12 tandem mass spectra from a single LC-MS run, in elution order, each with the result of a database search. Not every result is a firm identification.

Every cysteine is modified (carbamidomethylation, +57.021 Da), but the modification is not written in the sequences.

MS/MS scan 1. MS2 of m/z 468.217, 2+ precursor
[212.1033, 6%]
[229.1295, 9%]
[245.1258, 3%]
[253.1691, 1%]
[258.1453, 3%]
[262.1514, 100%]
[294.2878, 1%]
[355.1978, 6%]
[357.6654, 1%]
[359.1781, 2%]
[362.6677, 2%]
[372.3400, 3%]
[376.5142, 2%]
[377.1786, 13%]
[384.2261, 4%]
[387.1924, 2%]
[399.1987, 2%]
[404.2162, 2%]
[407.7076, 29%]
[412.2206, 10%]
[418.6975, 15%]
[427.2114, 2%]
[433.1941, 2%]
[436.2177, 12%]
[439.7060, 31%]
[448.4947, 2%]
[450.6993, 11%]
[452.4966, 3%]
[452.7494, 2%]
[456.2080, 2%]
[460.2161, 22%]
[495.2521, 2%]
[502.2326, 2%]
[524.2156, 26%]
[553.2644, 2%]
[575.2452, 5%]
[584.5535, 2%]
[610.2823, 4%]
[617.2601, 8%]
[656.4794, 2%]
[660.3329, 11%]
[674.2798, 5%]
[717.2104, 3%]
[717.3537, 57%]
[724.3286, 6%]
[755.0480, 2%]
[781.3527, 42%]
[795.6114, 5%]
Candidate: GPGK(lac)M(ox)DSR
How sure: probable, 90%
Fragment matches:
m/z 262.1514: y2
m/z 377.1786: y3
m/z 524.2156: y4
m/z 724.3286: y5
m/z 362.6677: y5^2
m/z 781.3527: y6
m/z 439.7060: y7^2
m/z 212.1033: b3
m/z 412.2206: b4
m/z 674.2798: b6
m/z 245.1258: y2-NH3
m/z 460.2161: y4-CH4SO
m/z 660.3329: y5-CH4SO
m/z 717.3537: y6-CH4SO
m/z 407.7076: y7-CH4SO^2
m/z 610.2823: b6-CH4SO
m/z 384.2261: a4
m/z 436.2177: parent-CH4SO^2
m/z 258.1453: int GK(lac)
m/z 355.1978: int PGK(lac)
m/z 502.2326: int PGK(lac)M(ox)
m/z 617.2601: int PGK(lac)M(ox)D

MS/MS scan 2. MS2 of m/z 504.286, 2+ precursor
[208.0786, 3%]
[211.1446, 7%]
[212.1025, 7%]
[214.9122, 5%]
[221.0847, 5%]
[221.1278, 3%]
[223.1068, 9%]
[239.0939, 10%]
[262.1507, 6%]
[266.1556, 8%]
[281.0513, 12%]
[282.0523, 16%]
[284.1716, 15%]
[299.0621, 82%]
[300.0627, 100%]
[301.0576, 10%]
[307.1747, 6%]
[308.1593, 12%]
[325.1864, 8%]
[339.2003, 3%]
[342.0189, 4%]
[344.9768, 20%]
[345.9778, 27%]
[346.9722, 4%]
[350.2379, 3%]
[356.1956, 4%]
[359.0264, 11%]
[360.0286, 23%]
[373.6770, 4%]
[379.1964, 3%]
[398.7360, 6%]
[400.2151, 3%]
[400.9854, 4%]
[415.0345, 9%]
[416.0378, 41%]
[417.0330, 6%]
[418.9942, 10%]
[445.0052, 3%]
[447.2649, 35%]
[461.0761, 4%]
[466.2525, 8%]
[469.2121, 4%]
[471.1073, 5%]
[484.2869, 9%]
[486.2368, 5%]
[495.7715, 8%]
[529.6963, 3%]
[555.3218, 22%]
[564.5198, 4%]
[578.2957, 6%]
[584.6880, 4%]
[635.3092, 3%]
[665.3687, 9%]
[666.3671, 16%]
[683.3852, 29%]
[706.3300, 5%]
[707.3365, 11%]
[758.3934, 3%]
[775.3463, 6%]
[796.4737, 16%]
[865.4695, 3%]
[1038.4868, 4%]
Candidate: NPLQAK(lac)HK
How sure: probable, 90%
Fragment matches:
m/z 284.1716: y2
m/z 484.2869: y3
m/z 555.3218: y4
m/z 683.3852: y5
m/z 796.4737: y6
m/z 398.7360: y6^2
m/z 447.2649: y7^2
m/z 212.1025: b2
m/z 325.1864: b3
m/z 307.1747: b3-H2O
m/z 308.1593: b3-NH3
m/z 495.7715: parent-NH3^2
m/z 339.2003: int PLQ
m/z 400.2151: int QAK(lac)

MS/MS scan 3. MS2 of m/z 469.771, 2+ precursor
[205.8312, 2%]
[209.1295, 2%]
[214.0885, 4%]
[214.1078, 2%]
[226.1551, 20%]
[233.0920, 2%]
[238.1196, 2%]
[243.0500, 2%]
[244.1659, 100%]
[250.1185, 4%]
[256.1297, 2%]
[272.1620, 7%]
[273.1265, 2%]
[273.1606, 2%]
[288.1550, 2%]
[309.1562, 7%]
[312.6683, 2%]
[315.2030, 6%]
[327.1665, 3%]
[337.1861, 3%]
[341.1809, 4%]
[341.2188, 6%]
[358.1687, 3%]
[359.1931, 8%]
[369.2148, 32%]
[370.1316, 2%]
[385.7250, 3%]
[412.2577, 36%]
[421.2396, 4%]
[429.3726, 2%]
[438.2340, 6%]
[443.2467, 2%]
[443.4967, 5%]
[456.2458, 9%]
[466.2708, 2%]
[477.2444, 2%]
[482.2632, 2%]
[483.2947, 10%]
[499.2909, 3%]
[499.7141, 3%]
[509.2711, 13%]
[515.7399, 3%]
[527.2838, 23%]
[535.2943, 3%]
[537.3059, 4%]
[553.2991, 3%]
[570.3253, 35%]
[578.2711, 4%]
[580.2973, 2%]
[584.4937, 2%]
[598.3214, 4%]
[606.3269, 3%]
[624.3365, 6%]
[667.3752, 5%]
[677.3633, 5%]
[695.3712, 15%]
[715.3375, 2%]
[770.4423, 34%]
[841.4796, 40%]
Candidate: PAK(lac)SAPAPK
How sure: probable, 90%
Fragment matches:
m/z 244.1659: y2
m/z 315.2030: y3
m/z 412.2577: y4
m/z 483.2947: y5
m/z 570.3253: y6
m/z 770.4423: y7
m/z 385.7250: y7^2
m/z 841.4796: y8
m/z 421.2396: y8^2
m/z 369.2148: b3
m/z 456.2458: b4
m/z 527.2838: b5
m/z 624.3365: b6
m/z 312.6683: b6^2
m/z 695.3712: b7
m/z 226.1551: y2-H2O
m/z 466.2708: y5-NH3
m/z 553.2991: y6-NH3
m/z 438.2340: b4-H2O
m/z 509.2711: b5-H2O
m/z 606.3269: b6-H2O
m/z 677.3633: b7-H2O
m/z 341.2188: a3
m/z 499.2909: a5
m/z 667.3752: a7
m/z 238.1196: int SAP-H2O
m/z 256.1297: int SAP
m/z 272.1620: int AK(lac)
m/z 288.1550: int K(lac)S
m/z 327.1665: int SAPA
m/z 337.1861: int APAP
m/z 341.1809: int AK(lac)S-H2O
m/z 359.1931: int AK(lac)S

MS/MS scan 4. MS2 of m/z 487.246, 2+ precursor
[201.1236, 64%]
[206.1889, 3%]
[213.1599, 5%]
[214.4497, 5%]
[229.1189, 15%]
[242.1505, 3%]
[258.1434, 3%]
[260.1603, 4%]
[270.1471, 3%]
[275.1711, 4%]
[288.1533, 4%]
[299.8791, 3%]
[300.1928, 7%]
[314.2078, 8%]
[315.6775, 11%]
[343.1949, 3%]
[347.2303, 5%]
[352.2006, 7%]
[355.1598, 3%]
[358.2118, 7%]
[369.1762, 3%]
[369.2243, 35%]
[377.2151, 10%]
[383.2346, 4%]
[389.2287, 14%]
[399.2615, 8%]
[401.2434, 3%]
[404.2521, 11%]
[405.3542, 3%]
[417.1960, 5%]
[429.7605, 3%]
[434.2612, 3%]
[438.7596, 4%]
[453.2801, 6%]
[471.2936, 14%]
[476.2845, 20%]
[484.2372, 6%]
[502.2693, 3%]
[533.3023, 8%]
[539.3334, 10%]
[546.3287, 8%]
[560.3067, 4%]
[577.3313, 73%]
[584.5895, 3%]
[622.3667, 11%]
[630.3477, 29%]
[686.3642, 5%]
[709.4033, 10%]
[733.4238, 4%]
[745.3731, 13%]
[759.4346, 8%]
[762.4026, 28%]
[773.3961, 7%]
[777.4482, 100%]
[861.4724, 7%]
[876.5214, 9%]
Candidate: DIDPEGK(lac)K
How sure: probable, 85%
Alternative assignments: DIDPEGKK(lac) [outside chance, 5%]
Fragment matches (top candidate):
m/z 347.2303: y2
m/z 404.2521: y3
m/z 630.3477: y5
m/z 315.6775: y5^2
m/z 745.3731: y6
m/z 229.1189: b2
m/z 258.1434: y4-H2O^2
m/z 201.1236: a2

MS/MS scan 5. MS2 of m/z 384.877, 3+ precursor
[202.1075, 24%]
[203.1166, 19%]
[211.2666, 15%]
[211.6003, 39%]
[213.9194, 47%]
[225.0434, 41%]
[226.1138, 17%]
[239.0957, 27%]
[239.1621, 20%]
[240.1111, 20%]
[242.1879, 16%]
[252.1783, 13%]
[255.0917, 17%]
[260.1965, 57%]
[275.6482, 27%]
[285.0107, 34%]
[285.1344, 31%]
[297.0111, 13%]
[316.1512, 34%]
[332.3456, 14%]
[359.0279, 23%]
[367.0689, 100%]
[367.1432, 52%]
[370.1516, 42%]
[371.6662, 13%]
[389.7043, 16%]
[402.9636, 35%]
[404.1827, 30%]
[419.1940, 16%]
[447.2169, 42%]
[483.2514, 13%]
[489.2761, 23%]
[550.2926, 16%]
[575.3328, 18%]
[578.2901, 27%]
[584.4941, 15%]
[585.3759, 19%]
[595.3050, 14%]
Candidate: HFHGVK(lac)DIK
How sure: probable, 90%
Fragment matches:
m/z 260.1965: y2
m/z 285.1344: b2
m/z 211.6003: b3^2
m/z 240.1111: b4^2
m/z 389.7043: b6^2
m/z 447.2169: b7^2
m/z 242.1879: y2-H2O
m/z 404.1827: b3-H2O

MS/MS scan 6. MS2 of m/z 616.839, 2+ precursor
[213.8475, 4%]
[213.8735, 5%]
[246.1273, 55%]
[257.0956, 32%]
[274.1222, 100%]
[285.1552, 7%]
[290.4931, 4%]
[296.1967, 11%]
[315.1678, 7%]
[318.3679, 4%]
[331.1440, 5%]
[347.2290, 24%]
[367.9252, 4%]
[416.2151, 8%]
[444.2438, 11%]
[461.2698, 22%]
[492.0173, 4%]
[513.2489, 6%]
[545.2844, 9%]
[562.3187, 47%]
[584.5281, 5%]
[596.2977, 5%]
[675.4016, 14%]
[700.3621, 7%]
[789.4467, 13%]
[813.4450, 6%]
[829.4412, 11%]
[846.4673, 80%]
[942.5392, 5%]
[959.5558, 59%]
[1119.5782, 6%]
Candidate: LCIGNITNK(lac)K
How sure: probable, 90%
Fragment matches:
m/z 347.2290: y2
m/z 461.2698: y3
m/z 562.3187: y4
m/z 675.4016: y5
m/z 789.4467: y6
m/z 846.4673: y7
m/z 959.5558: y8
m/z 1119.5782: y9
m/z 274.1222: b2
m/z 444.2438: y3-NH3
m/z 829.4412: y7-NH3
m/z 246.1273: a2
m/z 285.1552: int IGN
m/z 315.1678: int NK(lac)
m/z 331.1440: int CIG
m/z 416.2151: int TNK(lac)

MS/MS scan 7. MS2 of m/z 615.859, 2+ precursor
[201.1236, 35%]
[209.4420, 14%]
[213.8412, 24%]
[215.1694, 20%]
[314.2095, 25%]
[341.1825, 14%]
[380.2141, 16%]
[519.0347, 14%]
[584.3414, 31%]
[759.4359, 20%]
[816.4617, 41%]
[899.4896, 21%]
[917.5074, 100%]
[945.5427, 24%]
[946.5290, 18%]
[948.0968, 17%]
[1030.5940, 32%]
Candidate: SLITGPSK(lac)LSR
How sure: outside chance, 35%
Alternative assignments: anything else [favoured, 65%]
Fragment matches:
m/z 759.4359: y6
m/z 816.4617: y7
m/z 917.5074: y8
m/z 1030.5940: y9
m/z 201.1236: b2
m/z 314.2095: b3
m/z 899.4896: y8-H2O

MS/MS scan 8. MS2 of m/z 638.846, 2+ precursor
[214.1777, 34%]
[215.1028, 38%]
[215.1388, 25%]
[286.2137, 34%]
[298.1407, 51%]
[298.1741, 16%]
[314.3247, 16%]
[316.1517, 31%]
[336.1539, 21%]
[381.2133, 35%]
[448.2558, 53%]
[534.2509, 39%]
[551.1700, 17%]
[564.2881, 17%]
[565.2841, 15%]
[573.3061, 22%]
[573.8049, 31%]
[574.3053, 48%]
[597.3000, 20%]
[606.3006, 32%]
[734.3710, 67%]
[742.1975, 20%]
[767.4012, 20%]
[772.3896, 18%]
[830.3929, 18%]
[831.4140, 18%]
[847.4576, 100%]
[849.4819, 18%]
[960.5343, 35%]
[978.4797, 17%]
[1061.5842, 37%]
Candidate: DVTLLK(lac)ETER at M+1
How sure: probable, 90%
Fragment matches:
m/z 534.2509: y4
m/z 734.3710: y5
m/z 847.4576: y6
m/z 960.5343: y7
m/z 1061.5842: y8
m/z 215.1028: b2
m/z 316.1517: b3
m/z 298.1407: b3-H2O
m/z 215.1388: int TL

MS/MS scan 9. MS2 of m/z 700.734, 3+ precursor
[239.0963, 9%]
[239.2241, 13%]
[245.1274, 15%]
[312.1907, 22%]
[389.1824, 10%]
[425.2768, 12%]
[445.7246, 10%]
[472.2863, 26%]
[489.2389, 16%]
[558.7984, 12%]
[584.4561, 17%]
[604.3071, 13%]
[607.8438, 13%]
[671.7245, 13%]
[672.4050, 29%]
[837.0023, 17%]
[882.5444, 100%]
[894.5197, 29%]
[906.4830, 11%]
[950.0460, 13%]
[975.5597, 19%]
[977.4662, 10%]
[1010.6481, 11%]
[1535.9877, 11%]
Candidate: SPQDEGLHLLKPLSIPK(lac)R
How sure: uncertain, 40%
Alternative assignments: anything else [uncertain, 60%]
Fragment matches:
m/z 472.2863: y3
m/z 672.4050: y5
m/z 882.5444: y7
m/z 1010.6481: y8
m/z 837.0023: y14^2
m/z 894.5197: y15^2
m/z 671.7245: y17^3
m/z 977.4662: b9
m/z 489.2389: b9^2
m/z 950.0460: y16-NH3^2

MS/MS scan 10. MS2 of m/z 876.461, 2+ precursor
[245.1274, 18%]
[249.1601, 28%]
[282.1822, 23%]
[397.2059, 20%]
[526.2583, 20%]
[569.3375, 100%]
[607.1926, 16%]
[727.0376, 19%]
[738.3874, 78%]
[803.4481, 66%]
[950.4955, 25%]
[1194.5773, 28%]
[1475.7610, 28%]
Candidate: YLPALDEFPHPPK(lac)R
How sure: outside chance, 35%
Alternative assignments: anything else [favoured, 65%]
Fragment matches:
m/z 569.3375: y4
m/z 803.4481: y6
m/z 1194.5773: y9
m/z 1475.7610: y12
m/z 738.3874: y12^2
m/z 249.1601: a2
m/z 245.1274: int FP
m/z 282.1822: int LPA
m/z 397.2059: int PALD

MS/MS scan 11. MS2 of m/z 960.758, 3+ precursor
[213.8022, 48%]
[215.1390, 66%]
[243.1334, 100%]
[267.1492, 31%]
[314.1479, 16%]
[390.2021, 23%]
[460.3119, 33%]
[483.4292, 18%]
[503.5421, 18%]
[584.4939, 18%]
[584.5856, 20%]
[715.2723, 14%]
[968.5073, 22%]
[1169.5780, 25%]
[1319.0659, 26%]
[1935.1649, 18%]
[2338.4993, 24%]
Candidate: LEFFGFEDHETGGDEGGSGSSNYK(lac)IK at M+1
How sure: uncertain, 40%
Alternative assignments: anything else [uncertain, 60%]
Fragment matches:
m/z 460.3119: y3
m/z 968.5073: y8
m/z 1169.5780: y11
m/z 1319.0659: y24^2
m/z 243.1334: b2
m/z 390.2021: b3
m/z 215.1390: a2

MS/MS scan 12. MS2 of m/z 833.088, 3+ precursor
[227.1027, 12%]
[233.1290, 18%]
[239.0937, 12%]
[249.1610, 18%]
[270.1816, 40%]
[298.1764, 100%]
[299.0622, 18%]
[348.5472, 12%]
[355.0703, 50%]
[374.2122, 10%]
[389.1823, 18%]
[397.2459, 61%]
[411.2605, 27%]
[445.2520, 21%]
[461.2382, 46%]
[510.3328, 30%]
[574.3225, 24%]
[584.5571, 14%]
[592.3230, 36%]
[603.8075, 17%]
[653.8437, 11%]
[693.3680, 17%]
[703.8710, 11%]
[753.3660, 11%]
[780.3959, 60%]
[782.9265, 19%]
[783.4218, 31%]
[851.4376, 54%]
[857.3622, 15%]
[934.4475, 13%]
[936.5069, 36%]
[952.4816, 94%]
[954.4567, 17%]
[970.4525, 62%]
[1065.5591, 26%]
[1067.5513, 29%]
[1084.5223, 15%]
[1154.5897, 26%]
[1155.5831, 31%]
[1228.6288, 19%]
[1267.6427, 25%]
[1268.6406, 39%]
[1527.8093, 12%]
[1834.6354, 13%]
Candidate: AGPEGTSQEIPK(lac)YITASTFAQAR at M+2
How sure: probable, 90%
Fragment matches:
m/z 374.2122: y3
m/z 445.2520: y4
m/z 592.3230: y5
m/z 693.3680: y6
m/z 780.3959: y7
m/z 851.4376: y8
m/z 952.4816: y9
m/z 1065.5591: y10
m/z 1228.6288: y11
m/z 857.3622: b9
m/z 970.4525: b10
m/z 411.2605: int IPK(lac)
m/z 461.2382: int PK(lac)Y
m/z 574.3225: int IPK(lac)Y

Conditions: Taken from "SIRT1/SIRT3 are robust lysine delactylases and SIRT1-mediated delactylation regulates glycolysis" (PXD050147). The sample was prepared from Homo sapiens. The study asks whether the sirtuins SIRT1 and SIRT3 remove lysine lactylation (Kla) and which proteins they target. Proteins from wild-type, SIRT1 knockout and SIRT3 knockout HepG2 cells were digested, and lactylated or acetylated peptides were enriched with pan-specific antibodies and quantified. Recorded for this sample: strain: HepG2; material: cells; health: hepatoblastoma; genotype: SIRT1 knockout; extract: lysine lactylation peptide enrichment (pan anti-Kla). enzyme=trypsin. Mass spectrometer Q Exactive HF, fragmentation HCD.